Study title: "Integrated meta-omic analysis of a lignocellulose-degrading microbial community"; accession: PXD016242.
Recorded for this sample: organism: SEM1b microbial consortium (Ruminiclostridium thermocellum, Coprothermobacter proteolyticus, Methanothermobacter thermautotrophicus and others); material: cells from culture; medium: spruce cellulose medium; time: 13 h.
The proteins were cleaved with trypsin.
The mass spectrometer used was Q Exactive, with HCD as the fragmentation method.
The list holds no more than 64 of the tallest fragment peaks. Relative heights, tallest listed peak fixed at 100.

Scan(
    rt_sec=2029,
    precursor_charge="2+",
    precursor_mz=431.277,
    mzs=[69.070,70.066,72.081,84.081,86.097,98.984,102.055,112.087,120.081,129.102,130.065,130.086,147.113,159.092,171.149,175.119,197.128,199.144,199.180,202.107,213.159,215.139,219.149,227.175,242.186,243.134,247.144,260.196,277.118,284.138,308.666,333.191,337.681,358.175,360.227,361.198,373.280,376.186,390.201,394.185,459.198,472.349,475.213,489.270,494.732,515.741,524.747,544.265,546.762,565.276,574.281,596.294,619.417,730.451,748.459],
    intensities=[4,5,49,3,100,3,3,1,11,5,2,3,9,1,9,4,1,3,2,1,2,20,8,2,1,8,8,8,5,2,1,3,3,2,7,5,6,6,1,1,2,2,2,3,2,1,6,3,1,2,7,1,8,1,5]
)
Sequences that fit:
* IEFVLLK | 0.99
PTMs: none
Share of listed intensity explained: 78%
Bonds covered: 6 of 6
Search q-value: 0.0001
Order not fixed by the main ion series: none
Peak annotations:
72.081,immonium V
84.081,immonium K-NH3
86.097,immonium L/I
102.055,immonium E
120.081,immonium F
129.102,y1-H2O
130.086,y1-NH3
147.113,y1
199.180,internal-LL-CO
213.159,internal-VL
215.139,a2
219.149,internal-FV-CO
227.175,internal-LL
242.186,y2-H2O
243.134,b2
247.144,internal-FV
260.196,y2
277.118,internal-EF
358.175,internal-EFV-H2O
360.227,internal-FVL
373.280,y3
376.186,internal-EFV
390.201,b3
472.349,y4
489.270,b4
619.417,y5
730.451,y6-H2O
748.459,y6